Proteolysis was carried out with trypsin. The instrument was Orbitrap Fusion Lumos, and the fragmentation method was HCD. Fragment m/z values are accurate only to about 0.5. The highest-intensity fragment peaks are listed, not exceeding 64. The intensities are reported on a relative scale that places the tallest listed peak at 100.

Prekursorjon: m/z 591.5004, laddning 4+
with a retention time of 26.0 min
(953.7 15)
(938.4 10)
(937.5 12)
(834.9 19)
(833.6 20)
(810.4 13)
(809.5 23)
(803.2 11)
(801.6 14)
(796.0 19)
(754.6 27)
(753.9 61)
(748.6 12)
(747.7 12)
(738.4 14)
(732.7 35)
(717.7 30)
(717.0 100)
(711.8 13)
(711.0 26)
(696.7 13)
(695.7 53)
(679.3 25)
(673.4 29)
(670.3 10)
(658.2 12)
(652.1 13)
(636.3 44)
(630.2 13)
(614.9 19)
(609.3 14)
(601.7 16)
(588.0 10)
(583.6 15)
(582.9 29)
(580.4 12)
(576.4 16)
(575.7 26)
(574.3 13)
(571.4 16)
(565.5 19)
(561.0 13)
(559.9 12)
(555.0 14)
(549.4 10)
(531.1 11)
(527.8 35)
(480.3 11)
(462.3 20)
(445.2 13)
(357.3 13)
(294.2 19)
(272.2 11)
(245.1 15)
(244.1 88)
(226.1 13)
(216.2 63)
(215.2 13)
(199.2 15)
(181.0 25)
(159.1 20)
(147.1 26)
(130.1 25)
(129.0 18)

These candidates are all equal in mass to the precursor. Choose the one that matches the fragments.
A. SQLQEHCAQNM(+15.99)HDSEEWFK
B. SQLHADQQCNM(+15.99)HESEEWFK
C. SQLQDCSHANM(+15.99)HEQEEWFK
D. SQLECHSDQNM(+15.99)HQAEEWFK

Selected: D, SQLECHSDQNM(+15.99)HQAEEWFK. Matched b and y fragment ions: 11 for A, 11 for B, 12 for C and 17 for D.

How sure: secure
Peak annotations: 130.1 = y1-NH3, 147.1 = y1, 159.1 = immonium W, 216.2 = b2, 294.2 = y2, 480.3 = y3, 609.3 = y4, 636.3 = y15 3+ or b11-H2O 2+, 717.0 = y17 3+, 732.7 = y11 2+, 738.4 = y5, 809.5 = y6, 810.4 = y6 M+1, 833.6 = y13 2+, 937.5 = y7, 953.7 = y15 2+